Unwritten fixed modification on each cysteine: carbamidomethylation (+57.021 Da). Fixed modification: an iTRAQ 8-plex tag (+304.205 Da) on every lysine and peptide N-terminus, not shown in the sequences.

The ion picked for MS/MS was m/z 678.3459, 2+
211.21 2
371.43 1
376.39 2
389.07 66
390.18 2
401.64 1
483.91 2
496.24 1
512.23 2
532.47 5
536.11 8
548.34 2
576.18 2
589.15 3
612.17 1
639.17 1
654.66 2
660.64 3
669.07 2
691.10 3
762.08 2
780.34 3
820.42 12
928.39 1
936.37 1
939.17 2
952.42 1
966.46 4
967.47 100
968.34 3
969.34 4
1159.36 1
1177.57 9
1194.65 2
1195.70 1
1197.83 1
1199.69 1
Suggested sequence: ATVDEFPLC
Reliability: 0.99
Modified residues: only the fixed ones
Elemental formula: C53[13C]7H94N13[15N]O19S
Calculated monoisotopic mass: 1354.6746 Da
Mass error: +2.0 ppm
Bonds covered: 6 of 8
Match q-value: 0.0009
Neutral mass: 1354.677 Da
Residues whose order the peaks leave open: T2-V3, P7-L8
Peak identities: b1 = 376.39; y3 = 389.07; y3 isotope = 390.18; y4 = 536.11; a3 = 548.34; b4 = 691.10; y6 = 780.34; b5 = 820.42; b6 = 967.47; b6 isotope = 968.34; b8 = 1177.57

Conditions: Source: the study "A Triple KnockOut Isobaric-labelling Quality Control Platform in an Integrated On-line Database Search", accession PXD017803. The sample was taken from Saccharomyces cerevisiae. Proteolytic enzyme: trypsin. Fragmentation by CID. Fragments were measured at unit resolution, so match them within 0.5 m/z.